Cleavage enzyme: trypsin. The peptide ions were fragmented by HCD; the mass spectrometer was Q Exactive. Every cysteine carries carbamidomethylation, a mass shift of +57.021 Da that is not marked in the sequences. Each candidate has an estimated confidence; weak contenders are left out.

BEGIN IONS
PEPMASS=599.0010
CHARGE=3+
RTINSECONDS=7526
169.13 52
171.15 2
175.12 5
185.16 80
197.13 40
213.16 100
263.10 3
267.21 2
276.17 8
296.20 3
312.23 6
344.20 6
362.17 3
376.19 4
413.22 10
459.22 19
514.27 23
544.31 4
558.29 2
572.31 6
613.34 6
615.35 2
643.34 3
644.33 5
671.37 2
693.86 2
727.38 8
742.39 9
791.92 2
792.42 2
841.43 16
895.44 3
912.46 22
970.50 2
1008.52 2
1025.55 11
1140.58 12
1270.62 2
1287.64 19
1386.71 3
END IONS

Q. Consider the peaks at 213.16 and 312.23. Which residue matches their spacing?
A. A difference of 99.07 is observed; it matches valine (V), residue mass 99.07.

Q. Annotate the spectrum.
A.
213.16  b(2)
185.16  a(2)
169.13  internal-VP-CO
197.13  internal-VP
514.27  y(4)
912.46  y(8)
459.22  internal-PVFD
1287.64  y(11)
841.43  y(7)
1140.58  y(10)
1025.55  y(9)
413.22  y(3)
742.39  y(13)++
276.17  y(2)
727.38  y(6)
344.20  internal-PVF
613.34  y(5)
572.31  internal-PVFDL
312.23  b(3)
644.33  y(11)++
175.12  y(1)
376.19  internal-FDL
362.17  internal-VFD
1386.71  y(12)
263.10  internal-FD
643.34  internal-PVFDLA
296.20  internal-VVP
895.44  y(8)-NH3
1270.62  y(11)-NH3
792.42  y(14)++ 13C
1008.52  y(9)-NH3
693.86  y(12)++
791.92  y(14)++

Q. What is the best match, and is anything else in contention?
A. {"IVVPVFDLANNVTHTR": 0.99}